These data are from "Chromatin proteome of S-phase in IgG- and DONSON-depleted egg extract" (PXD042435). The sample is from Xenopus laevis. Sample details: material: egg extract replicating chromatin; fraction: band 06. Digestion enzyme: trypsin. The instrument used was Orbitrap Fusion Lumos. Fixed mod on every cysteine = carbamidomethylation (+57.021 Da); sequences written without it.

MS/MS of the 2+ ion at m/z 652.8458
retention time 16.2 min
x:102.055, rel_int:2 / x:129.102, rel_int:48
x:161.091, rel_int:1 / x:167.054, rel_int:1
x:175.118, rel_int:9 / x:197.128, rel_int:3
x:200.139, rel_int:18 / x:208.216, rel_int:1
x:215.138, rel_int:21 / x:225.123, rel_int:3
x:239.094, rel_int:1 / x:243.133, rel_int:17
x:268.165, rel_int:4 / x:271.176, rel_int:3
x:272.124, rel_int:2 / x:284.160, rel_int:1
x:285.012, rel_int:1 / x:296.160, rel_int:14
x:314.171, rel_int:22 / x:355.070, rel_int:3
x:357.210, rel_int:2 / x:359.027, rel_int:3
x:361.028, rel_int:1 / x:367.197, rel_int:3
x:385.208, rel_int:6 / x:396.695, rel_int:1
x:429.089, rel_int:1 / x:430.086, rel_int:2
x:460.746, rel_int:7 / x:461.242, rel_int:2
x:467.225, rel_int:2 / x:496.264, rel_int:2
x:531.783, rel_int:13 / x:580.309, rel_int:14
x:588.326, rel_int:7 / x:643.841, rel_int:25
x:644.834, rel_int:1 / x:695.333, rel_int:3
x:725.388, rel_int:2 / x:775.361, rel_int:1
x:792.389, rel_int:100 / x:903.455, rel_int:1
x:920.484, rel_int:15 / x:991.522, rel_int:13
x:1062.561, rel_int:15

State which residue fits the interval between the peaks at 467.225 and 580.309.
gap=113.084; residue=leucine or isoleucine (L/I); residue mass=113.084

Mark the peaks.
175.118 y1 +R
467.225 y3 +YE
580.309 y4 +I
695.333 y5 +D
792.389 y6 +P
396.695 y6++
920.484 y7 +K
460.746 y7++
991.522 y8 +A
496.264 y8++
1062.561 y9 +A
531.783 y9++
588.326 y10++ +L
243.133 b2 +EL
314.171 b3 +A
385.208 b4 +A
725.388 b7 +KPD
775.361 y6-NH3
903.455 y7-NH3
225.123 b2-H2O
296.160 b3-H2O
367.197 b4-H2O
102.055 a1
215.138 a2
357.210 a4
643.841 parent-H2O++
200.139 internal-AK
271.176 internal-AAK

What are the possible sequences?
{"ELAAKPDIYER": "almost certain"}

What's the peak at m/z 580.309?
You are looking at y4 at m/z 580.309, which corresponds to the last 4 residues (IYER), charge 1+.

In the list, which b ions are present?
b2, b3, b4 and b7.

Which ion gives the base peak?
The ion y6 gives the peak at m/z 792.389; it corresponds to the last 6 residues (PDIYER), charge 1+.